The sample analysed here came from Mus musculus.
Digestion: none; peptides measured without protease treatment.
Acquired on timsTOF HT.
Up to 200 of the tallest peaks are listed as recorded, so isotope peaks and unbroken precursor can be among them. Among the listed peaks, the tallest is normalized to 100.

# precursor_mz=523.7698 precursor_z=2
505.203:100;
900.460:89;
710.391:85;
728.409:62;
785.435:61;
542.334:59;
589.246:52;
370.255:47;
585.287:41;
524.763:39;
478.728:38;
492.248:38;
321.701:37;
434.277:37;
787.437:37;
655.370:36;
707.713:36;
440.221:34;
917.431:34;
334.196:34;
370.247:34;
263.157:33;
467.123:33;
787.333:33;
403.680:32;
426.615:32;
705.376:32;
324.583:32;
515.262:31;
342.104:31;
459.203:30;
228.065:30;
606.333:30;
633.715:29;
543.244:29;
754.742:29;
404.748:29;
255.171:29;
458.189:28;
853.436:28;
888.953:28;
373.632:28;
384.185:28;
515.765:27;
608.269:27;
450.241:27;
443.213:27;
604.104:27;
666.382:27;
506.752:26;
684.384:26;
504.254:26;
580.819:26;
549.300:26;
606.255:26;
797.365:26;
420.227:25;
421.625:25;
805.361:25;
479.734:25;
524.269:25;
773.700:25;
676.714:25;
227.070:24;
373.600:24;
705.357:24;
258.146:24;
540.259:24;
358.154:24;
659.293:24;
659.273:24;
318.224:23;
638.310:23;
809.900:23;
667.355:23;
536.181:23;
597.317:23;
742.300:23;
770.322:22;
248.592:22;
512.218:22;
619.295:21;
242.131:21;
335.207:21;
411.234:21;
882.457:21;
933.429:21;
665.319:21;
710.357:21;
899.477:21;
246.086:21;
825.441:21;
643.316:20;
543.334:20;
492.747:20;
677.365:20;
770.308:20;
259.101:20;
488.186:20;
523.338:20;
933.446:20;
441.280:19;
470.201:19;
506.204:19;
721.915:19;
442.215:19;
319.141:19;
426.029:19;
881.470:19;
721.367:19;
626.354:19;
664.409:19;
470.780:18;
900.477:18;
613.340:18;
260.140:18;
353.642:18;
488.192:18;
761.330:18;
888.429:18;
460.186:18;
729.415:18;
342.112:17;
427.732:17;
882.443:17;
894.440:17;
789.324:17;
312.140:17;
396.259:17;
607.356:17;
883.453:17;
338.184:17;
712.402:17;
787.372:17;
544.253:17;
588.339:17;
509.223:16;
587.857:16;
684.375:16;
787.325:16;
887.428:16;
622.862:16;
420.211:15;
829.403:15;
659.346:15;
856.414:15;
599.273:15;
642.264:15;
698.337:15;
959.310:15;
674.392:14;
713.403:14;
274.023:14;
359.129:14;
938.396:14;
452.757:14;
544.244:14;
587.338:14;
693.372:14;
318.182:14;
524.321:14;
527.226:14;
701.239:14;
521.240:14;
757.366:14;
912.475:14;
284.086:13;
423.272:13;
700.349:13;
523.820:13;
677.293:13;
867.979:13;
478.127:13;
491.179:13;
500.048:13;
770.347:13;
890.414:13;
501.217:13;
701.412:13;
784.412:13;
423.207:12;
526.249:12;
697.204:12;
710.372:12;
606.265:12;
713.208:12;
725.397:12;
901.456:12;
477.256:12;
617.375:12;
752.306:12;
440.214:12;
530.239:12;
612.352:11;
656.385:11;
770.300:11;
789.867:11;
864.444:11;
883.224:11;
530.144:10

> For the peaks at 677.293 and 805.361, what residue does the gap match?
A residue mass of 128.059, that of glutamine (Q), matches the observed gap of 128.068.

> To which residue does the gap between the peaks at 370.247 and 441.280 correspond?
The gap is 71.033, which matches alanine (A), residue mass 71.037.

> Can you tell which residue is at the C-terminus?
Glutamate (E).

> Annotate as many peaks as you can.
505.203 [y4] | 606.255 [y5] | 677.293 [y6] | 805.361 [y7] | 933.446 [y8] | 370.247 [b3] | 441.280 [b4] | 542.334 [b5] | 728.409 [b6] | 785.435 [b7] | 899.477 [b8] | 450.241 [b8 2+] | 488.186 [y4-NH3] | 659.273 [y6-H2O] | 787.333 [y7-H2O] | 423.272 [b4-H2O] | 263.157 [b5-NH3 2+] | 710.391 [b6-H2O] | 881.470 [b8-H2O] | 882.457 [b8-NH3] | 515.262 [parent-NH3 2+] | 358.154 [internal WGN] | 459.203 [internal TWGN] | 506.204 [y4 13C] | 515.765 [parent-NH3 2+ 13C] | 543.334 [b5 13C] | 729.415 [b6 13C] | 883.453 [b8-NH3 13C] | 900.477 [b8 13C]

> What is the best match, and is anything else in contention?
  LKQATWGNE (prob. 99%)

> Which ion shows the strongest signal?
The signal at m/z 505.203 corresponds to y4, namely the last 4 residues (WGNE), charge 1+.

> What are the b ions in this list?
b3, b4, b5, b6, b7 and b8.